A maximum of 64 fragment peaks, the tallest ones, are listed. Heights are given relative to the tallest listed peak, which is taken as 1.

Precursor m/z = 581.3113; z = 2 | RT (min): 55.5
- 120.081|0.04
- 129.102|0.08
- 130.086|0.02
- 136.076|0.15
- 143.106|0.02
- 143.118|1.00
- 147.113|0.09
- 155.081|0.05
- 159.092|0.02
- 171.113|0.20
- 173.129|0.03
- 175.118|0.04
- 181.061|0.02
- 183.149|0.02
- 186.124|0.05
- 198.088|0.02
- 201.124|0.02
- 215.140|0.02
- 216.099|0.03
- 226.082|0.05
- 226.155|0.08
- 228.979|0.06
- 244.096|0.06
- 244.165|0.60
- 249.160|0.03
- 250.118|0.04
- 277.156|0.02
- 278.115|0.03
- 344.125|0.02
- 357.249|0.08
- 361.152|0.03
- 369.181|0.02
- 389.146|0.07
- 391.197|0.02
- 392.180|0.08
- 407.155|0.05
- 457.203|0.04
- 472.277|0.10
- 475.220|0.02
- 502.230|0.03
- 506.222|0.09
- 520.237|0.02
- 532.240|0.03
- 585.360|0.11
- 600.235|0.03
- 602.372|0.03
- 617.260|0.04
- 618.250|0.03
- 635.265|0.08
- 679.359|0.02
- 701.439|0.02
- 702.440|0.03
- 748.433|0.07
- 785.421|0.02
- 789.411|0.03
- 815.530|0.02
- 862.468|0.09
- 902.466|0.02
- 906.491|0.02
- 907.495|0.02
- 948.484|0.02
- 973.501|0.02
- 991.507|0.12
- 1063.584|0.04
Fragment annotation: 147.11 y1 +K, 244.17 y2 +P, 357.25 y3 +I, 472.28 y4 +D, 585.36 y5 +L, 862.47 y7 +NY, 991.51 y8 +E, 171.11 b2 +GI, 129.10 y1-H2O, 130.09 y1-NH3, 226.16 y2-H2O, 973.50 y8-H2O, 143.12 a2, 249.16 internal YL-CO, 250.12 internal NY-CO, 277.16 internal YL, 278.12 internal NY, 389.15 internal ENY-H2O, 391.20 internal NYL, 392.18 internal YLD, 407.16 internal ENY, 506.22 internal NYLD, 520.24 internal IENY, 136.08 imm. Y
Best hit: GIENYLDIPK
Confidence in the match: confident
Calculated mass: 1160.6077 Da
Mass error: +0.3 ppm
Explained intensity: 72%
Backbone bonds with an ion: 7 of 9
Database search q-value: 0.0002
Neutral mass: 1160.608 Da
Stretches of unproven order: G1-I2, N4-Y5

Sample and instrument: The sample: organism: Metallosphaera javensis; material: whole cells; treatment: none (host monoculture). The peptides result from digestion with trypsin. MS/MS on Orbitrap Exploris 480, fragmentation by HCD.